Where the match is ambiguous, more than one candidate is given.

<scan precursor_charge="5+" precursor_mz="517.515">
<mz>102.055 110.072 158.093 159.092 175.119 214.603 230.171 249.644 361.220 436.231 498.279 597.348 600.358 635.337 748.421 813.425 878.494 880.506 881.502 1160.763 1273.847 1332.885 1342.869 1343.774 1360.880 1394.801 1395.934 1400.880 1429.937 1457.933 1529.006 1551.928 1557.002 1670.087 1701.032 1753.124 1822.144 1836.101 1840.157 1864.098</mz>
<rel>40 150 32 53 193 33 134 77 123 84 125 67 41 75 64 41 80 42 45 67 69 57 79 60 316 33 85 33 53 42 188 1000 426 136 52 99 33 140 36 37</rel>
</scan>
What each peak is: 175.119 y1, 361.220 y3, 498.279 y4, 249.644 y4++, 597.348 y5, 813.425 y7, 1160.763 b4, 1273.847 b5, 1360.880 b6, 1457.933 b7, 1557.002 b8, 1670.087 b9, 158.093 y1-NH3, 1342.869 b6-H2O, 1753.124 b10-H2O, 1840.157 b11-H2O, 1332.885 a6, 1429.937 a7, 1529.006 a8, 102.055 imm(E), 110.072 imm(H), 230.171 tag ion
Plausible peptides:
1. [+229.1629]-SK[+229.1629]K[+229.1629]ELSPVLTSEVHSVR: 99%
Chemical formula: C106[13C]12H202N27[15N]3O33; Calculated monoisotopic mass: 2582.5364 Da; Matched intensity: 56%; Cleavages seen: 11 of 16; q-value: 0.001; Protein's organism: Homo sapiens; Precursor neutral mass: 2582.539 Da; Order not fixed by the main ion series: S1-E4, S11-E12, S15-V16

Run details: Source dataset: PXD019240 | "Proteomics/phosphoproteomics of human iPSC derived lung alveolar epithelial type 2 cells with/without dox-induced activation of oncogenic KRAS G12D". Taxonomy: Homo sapiens. Recorded for this sample: strain: iPSC line with NKX2-1 GFP and SFTPC tdTomato reporters; material: iPSC-derived alveolar epithelial type 2 cells; genotype: doxycycline-inducible KRAS G12D in AAVS1; extract: whole proteome; tmt mix: doxycycline vs vehicle. The peptides result from digestion with trypsin. For these measurements the instrument was Q Exactive HF-X. Where isotope peaks gave a fragment's charge, it was converted to its singly charged m/z.